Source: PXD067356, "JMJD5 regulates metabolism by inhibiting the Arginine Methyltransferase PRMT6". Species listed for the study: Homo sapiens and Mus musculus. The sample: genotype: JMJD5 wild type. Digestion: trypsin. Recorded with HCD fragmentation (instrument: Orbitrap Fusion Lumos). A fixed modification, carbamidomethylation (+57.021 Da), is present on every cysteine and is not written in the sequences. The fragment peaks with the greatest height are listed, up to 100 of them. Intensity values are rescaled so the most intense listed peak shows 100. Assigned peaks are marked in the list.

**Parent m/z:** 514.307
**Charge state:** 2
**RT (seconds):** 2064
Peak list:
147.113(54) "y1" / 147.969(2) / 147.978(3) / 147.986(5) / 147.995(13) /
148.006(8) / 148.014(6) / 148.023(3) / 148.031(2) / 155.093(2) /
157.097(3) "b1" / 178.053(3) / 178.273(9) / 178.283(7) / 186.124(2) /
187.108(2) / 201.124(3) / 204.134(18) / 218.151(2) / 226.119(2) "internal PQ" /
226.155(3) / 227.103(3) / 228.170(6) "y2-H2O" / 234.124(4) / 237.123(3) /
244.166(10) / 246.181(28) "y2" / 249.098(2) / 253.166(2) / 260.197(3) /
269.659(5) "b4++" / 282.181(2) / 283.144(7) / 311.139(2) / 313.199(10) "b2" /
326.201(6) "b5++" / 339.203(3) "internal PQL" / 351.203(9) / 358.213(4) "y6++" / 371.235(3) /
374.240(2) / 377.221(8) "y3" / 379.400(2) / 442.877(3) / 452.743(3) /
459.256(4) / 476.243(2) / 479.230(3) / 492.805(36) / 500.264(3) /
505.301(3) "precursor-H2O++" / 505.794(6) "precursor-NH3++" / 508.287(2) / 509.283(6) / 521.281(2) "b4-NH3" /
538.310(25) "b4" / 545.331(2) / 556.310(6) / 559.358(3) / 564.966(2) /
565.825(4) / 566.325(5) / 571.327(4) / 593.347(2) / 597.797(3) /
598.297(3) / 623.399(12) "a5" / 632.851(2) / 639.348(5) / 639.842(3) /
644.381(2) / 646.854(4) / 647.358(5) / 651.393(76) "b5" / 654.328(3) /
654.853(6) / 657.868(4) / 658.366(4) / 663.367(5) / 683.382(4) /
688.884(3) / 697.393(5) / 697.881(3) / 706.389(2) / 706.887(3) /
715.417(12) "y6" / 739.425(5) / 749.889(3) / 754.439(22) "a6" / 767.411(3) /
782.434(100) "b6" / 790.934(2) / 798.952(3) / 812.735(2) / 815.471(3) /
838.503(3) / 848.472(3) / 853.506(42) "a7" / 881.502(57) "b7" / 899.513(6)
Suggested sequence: [+43.0058]-IRPQLMVK
Estimated probability: 80%
Alternatives: another sequence or form (confidence 20%)